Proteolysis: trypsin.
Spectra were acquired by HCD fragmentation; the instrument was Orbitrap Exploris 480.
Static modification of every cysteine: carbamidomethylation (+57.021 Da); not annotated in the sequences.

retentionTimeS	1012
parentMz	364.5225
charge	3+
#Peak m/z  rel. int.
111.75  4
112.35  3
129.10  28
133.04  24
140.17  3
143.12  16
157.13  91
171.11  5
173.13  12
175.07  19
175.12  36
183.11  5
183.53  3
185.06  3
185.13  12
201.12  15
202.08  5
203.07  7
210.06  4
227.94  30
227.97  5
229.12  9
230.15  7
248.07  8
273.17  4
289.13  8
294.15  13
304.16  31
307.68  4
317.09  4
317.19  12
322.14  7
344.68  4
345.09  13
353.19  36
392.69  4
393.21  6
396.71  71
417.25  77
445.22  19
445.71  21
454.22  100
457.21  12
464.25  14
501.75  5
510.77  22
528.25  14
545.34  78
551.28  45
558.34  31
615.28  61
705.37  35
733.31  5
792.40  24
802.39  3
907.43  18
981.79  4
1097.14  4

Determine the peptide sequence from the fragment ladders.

The neutral mass is 1090.546 Da for the 3+ precursor at m/z 364.5225.

y-ion series, C-terminus onward, starting at 19.018 (water plus a proton):
y1 175.12: +156.10 = R
y2 304.16: +129.04 = E
y3 417.25: +113.09 = L/I
y4 545.34: +128.09 = K
y5 705.37: +160.03 = C(+57.02)
y6 792.40: +87.03 = S
y7 907.43: +115.03 = D
MH+ minus the last y ion: 184.12 = a gap that may be A + L/I (this step gives no order)

Partial sequence: [184.12 Da]DSCKLER. Mass does not tell L from I, so L stands for either.

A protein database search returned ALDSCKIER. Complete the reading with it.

AL weighs 184.121, for the gap of 184.12.
Total: 1090.544 Da calculated, 1090.546 Da from the precursor.

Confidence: very high, 99%
Fragment assignments: 133.04 (imm(C(cam))), 157.13 (a2), 175.07 (int(DS-CO)), 175.12 (y1), 185.06 (int(DS-H2O)), 185.13 (b2), 201.12 (int(LD-CO)), 203.07 (int(DS)), 229.12 (int(LD)), 248.07 (int(SC)), 273.17 (y4(2+)), 289.13 (int(CK)), 304.16 (y2), 344.68 (y5-NH3(2+)), 353.19 (y5(2+)), 396.71 (y6(2+)), 417.25 (y3), 445.22 (y7-H2O(2+)), 445.71 (y7-NH3(2+)), 454.22 (y7(2+)), 501.75 (y8-H2O(2+)), 510.77 (y8(2+)), 545.34 (y4), 705.37 (y5), 792.40 (y6), 907.43 (y7)